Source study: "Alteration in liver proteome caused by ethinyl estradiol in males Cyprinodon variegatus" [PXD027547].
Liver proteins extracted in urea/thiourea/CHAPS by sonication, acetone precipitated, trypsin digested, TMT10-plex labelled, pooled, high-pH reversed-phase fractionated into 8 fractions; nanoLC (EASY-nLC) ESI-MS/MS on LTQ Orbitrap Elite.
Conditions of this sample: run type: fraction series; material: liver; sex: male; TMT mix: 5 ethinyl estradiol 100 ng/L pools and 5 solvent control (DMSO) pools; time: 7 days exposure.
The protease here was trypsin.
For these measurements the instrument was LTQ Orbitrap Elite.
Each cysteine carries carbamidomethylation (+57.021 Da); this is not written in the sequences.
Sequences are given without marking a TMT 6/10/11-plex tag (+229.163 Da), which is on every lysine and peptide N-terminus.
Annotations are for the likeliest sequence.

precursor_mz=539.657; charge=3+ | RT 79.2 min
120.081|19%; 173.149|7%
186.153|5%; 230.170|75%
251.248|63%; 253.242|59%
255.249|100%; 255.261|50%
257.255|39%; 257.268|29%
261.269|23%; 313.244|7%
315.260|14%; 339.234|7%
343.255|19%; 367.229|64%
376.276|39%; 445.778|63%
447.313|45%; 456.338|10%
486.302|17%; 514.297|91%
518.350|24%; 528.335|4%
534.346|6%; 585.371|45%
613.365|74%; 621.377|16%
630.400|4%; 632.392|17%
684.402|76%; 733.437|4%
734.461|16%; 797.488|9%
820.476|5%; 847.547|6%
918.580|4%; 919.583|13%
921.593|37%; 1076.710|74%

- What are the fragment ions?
  y1 at 376.276, y2 at 447.313, y3 at 518.350, y4 at 632.392, y5 at 733.437, y6 at 820.476, b1 at 367.229, b2 at 514.297, b3 at 613.365, b4 at 684.402, b5 at 797.488, a1 at 339.234, a2 at 486.302, a3 at 585.371, immonium F at 120.081, tag ion at 230.170

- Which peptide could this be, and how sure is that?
  HFVALSTNAAK (prob. 99%)

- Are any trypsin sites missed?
  No site was missed.

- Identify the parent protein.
  Glucose-6-phosphate isomerase (A0A3Q2G2P3), residues 241 to 251.

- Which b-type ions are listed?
  b1, b2, b3, b4 and b5.